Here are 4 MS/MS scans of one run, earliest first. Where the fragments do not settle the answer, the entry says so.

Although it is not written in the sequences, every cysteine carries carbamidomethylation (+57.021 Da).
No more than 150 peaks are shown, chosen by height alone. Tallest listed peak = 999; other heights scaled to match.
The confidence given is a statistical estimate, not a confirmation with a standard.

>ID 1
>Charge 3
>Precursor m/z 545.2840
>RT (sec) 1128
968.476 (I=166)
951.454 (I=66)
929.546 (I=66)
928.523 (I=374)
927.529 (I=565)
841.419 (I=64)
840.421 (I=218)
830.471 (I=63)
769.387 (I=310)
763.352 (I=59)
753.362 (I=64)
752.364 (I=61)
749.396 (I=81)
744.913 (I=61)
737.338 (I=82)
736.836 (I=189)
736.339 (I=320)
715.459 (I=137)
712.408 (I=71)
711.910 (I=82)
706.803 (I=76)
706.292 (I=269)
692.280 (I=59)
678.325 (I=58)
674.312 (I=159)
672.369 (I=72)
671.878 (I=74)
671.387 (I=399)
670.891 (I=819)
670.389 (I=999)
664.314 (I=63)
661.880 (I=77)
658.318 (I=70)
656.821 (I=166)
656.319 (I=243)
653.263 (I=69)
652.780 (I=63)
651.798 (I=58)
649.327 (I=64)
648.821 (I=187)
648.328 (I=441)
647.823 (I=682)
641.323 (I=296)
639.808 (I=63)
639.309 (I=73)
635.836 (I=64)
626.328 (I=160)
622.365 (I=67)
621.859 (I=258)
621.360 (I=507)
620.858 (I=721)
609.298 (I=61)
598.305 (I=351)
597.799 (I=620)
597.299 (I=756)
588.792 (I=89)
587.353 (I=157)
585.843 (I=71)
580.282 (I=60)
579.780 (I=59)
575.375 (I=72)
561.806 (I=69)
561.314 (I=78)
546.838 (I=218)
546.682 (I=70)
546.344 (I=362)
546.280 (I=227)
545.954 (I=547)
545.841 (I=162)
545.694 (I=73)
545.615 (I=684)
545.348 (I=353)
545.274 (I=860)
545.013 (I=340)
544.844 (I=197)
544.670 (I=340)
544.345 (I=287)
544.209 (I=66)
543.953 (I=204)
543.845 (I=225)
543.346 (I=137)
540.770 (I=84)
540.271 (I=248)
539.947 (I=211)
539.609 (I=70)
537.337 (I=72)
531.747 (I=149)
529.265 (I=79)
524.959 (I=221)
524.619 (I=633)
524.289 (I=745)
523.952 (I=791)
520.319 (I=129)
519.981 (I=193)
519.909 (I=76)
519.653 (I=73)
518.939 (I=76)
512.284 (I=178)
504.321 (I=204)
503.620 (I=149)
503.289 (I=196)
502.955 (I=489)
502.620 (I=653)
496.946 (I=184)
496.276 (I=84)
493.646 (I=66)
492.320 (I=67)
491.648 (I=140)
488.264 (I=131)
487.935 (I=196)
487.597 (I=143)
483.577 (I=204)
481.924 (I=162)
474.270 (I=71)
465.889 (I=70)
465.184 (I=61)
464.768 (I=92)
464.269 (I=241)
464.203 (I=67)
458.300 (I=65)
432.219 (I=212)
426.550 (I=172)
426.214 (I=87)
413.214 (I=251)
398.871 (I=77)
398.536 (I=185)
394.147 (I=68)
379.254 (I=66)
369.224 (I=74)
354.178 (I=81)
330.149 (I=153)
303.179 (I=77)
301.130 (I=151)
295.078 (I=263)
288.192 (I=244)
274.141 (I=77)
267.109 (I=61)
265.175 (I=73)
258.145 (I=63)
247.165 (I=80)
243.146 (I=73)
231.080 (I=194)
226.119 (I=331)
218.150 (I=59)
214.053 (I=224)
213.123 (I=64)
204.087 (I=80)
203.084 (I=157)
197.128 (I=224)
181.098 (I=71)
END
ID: M[Oxidation]M[Oxidation]VANKPDKIQQAK
Match probability: 0.99
Chemical formula: C68H120N20O22S2
Neutral mass: 1632.830 Da
Marked peaks: y2 = 218.150 | b2-CH4SO = 231.080 | b2 = 295.078 | b3-CH4SO = 330.149 | b3 = 394.147 | y8 2+ = 464.269 | y8 2+ 13C = 464.768 | b4 = 465.184 | y4 = 474.270 | y13 3+ = 496.276 | precursor-CH4SO 3+ = 523.952 | precursor-CH4SO 3+ 13C = 524.289 | precursor-CH4SO 3+ 13C2 = 524.619 | precursor-NH3 3+ = 539.609 | y5 = 587.353 | y11 2+ = 620.858 | y11 2+ 13C = 621.360 | y11 2+ 13C2 = 621.859 | y11 2+ 13C3 = 622.365 | y12-NH3 2+ = 661.880 | y12 2+ = 670.389 | y12 2+ 13C = 670.891 | y12 2+ 13C2 = 671.387 | y6 = 715.459 | y7 = 830.471 | y8 = 927.529

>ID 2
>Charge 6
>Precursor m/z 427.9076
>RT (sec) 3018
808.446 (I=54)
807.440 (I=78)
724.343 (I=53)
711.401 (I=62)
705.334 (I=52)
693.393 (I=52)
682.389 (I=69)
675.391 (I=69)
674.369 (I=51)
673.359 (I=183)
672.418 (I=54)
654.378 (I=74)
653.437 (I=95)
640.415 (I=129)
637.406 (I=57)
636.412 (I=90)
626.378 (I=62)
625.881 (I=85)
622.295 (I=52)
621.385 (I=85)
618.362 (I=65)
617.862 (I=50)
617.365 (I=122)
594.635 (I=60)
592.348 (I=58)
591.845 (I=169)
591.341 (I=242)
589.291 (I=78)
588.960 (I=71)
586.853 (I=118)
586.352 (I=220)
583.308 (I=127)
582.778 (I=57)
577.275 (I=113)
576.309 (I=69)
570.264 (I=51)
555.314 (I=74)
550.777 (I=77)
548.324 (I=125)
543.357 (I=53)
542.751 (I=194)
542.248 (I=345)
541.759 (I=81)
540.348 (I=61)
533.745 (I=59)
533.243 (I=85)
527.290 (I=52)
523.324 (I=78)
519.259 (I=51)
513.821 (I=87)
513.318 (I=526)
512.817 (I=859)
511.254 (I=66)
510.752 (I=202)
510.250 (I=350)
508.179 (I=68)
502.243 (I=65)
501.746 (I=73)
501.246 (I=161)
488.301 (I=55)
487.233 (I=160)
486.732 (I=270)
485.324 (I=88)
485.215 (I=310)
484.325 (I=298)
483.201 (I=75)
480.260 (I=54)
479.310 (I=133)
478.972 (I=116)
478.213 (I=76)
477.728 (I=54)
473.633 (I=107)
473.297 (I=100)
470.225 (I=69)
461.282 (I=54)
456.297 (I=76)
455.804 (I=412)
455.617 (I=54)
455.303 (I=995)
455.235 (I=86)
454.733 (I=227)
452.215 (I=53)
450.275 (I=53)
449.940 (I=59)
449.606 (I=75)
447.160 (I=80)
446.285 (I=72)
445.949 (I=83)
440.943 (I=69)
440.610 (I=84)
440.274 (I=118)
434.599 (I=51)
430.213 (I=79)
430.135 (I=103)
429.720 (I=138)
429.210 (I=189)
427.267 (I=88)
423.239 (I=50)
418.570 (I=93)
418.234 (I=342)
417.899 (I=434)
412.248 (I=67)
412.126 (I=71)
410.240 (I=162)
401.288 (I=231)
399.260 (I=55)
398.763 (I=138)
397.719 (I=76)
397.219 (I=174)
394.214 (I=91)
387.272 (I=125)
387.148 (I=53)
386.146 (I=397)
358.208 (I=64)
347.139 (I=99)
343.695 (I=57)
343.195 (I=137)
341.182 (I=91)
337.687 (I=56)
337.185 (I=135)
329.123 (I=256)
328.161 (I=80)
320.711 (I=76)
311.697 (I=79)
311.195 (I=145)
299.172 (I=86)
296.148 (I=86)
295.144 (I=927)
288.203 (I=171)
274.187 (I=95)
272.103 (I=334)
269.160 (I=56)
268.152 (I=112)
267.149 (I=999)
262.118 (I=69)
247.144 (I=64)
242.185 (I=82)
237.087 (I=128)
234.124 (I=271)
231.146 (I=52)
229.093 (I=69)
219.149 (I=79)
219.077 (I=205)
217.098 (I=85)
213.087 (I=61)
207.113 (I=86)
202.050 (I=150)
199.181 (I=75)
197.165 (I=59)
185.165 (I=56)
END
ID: KIANLLKPDKEIVQDGDHM[Oxidation]IIR
Match probability: 0.99
Chemical formula: C112H192N32O34S
Neutral mass: 2561.402 Da
Marked peaks: b2 = 242.185 | y2 = 288.203 | y5-CH4SO 2+ = 311.195 | y5-CH4SO 2+ 13C = 311.697 | y5 2+ = 343.195 | y5 2+ 13C = 343.695 | y3 = 401.288 | b4-NH3 = 410.240 | y8-CH4SO 2+ = 454.733 | y8-CH4SO 2+ 13C = 455.235 | y8-H2O 2+ = 477.728 | y8-NH3 2+ = 478.213 | y4-CH4SO = 484.325 | y4-CH4SO 13C = 485.324 | y8 2+ = 486.732 | y8 2+ 13C = 487.233 | b13 3+ = 488.301 | b5-NH3 = 523.324 | b5 = 540.348 | y9-H2O 2+ = 541.759 | y9-NH3 2+ = 542.248 | y9-NH3 2+ 13C = 542.751 | y4 = 548.324 | y15 3+ = 594.635 | b11-NH3 2+ = 617.365 | b11-NH3 2+ 13C = 617.862 | b11-NH3 2+ 13C2 = 618.362 | y5-CH4SO = 621.385 | b11 2+ = 625.881 | b11 2+ 13C = 626.378 | b6-NH3 = 636.412 | b6 = 653.437

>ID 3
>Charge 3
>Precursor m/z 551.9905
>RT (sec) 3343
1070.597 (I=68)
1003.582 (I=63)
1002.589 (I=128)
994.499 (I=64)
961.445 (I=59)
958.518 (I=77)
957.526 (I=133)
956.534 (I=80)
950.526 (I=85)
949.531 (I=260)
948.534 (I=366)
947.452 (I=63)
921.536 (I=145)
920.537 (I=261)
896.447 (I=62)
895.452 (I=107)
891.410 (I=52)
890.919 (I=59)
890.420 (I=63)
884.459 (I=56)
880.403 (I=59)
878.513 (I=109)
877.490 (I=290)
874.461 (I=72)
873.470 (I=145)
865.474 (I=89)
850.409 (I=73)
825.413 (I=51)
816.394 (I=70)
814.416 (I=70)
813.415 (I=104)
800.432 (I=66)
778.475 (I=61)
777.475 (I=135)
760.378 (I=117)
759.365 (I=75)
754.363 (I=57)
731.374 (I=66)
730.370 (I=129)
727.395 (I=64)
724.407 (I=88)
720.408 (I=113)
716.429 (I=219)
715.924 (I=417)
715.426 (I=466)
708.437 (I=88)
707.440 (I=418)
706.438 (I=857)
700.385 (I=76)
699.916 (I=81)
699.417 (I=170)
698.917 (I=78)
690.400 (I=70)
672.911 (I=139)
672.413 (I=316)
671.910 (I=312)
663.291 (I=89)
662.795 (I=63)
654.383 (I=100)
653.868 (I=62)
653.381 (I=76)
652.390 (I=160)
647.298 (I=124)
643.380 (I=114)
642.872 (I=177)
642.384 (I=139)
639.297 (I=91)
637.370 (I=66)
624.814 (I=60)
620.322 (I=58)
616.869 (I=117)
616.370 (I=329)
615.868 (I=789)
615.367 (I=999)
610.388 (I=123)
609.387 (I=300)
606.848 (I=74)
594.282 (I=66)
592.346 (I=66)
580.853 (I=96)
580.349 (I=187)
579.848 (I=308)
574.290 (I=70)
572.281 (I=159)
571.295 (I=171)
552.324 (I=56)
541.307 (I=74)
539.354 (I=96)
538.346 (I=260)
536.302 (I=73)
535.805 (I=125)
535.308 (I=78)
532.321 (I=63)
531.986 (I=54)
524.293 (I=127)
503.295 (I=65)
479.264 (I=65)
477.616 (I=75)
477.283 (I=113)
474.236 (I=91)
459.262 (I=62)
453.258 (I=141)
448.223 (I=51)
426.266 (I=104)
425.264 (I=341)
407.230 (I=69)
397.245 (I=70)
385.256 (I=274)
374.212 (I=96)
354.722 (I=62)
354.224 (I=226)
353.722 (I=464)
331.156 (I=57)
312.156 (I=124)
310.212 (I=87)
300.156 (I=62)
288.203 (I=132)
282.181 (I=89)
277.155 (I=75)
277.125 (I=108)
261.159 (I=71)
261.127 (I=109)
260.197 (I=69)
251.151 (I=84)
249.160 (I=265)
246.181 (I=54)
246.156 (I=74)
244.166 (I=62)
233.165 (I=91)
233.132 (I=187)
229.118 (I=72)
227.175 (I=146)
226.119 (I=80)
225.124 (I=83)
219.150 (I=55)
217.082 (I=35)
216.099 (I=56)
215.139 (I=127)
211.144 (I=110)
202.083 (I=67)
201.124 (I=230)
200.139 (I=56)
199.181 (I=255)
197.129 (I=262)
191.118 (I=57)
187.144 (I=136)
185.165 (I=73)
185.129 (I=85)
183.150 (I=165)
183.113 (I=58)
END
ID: [Gln->pyro-Glu]-QLSLARPQAPALHLR
Match probability: 0.99
Chemical formula: C74H124N24O19
Neutral mass: 1652.950 Da
Marked peaks: LS-H2O internal = 183.113 | LA internal = 185.129 | a2 = 197.129 | LS internal = 201.124 | b2 = 225.124 | PQ internal = 226.119 | LH internal = 251.151 | PAL internal = 282.181 | y2 = 288.203 | b3 = 312.156 | y6 2+ = 353.722 | y6 2+ 13C = 354.224 | y6 2+ 13C2 = 354.722 | b4-H2O = 407.230 | y3 = 425.264 | y3 13C = 426.266 | ARPQ internal = 453.258 | y13 3+ = 477.283 | y13 3+ 13C = 477.616 | y4 = 538.346 | y4 13C = 539.354 | y10 2+ = 579.848 | y10 2+ 13C = 580.349 | y10 2+ 13C2 = 580.853 | b12-NH3 2+ = 606.848 | y5 = 609.387 | y5 13C = 610.388 | y11 2+ = 615.367 | y11 2+ 13C = 615.868 | y11 2+ 13C2 = 616.370 | y11 2+ 13C3 = 616.869 | y12 2+ = 671.910 | y12 2+ 13C = 672.413 | y12 2+ 13C2 = 672.911 | y6 = 706.438 | y6 13C = 707.440 | y6 13C2 = 708.437 | y13 2+ = 715.426 | y13 2+ 13C = 715.924 | y13 2+ 13C2 = 716.429 | y7 = 777.475 | y7 13C = 778.475 | b8 = 877.490 | a9 = 920.537 | a9 13C = 921.536 | b9 = 948.534 | b9 13C = 949.531 | b9 13C2 = 950.526 | y9 = 1002.589

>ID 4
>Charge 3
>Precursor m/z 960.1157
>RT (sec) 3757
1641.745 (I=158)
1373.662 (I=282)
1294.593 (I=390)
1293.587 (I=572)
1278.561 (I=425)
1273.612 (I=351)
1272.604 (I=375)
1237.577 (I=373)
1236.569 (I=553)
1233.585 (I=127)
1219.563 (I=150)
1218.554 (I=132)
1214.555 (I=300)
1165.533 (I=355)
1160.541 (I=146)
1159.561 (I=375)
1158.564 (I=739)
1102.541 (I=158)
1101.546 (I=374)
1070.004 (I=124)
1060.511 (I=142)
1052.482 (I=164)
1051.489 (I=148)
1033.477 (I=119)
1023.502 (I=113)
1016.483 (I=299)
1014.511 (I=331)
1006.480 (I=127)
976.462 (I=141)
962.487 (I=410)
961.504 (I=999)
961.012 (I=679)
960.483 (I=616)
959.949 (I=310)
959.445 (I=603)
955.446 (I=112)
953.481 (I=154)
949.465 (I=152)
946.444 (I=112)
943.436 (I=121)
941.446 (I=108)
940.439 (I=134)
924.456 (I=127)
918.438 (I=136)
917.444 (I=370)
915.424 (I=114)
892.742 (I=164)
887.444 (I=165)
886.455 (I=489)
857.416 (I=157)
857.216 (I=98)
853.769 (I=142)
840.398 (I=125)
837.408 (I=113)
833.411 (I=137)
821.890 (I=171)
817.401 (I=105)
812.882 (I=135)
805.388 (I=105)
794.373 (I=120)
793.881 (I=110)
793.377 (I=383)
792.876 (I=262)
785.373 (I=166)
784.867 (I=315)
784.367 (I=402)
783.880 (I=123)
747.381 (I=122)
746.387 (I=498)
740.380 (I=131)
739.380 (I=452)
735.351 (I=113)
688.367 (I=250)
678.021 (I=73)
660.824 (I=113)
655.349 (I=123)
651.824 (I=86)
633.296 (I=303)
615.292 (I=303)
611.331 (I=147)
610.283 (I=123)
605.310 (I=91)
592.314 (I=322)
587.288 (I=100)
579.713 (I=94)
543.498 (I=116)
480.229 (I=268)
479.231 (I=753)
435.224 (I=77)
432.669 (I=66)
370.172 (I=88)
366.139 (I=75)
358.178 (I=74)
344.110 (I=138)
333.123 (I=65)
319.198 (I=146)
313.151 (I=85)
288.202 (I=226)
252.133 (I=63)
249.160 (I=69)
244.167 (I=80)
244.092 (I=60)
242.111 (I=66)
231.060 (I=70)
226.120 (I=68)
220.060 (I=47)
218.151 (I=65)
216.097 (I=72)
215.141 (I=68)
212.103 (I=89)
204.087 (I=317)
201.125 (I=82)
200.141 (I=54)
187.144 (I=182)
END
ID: no confident match
Neutral mass: 2877.325 Da

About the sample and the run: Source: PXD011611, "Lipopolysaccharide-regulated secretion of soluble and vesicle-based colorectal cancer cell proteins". Taxon: Homo sapiens. Sample conditions: health: colorectal cancer. Protease: trypsin. Measured on Q Exactive (HCD).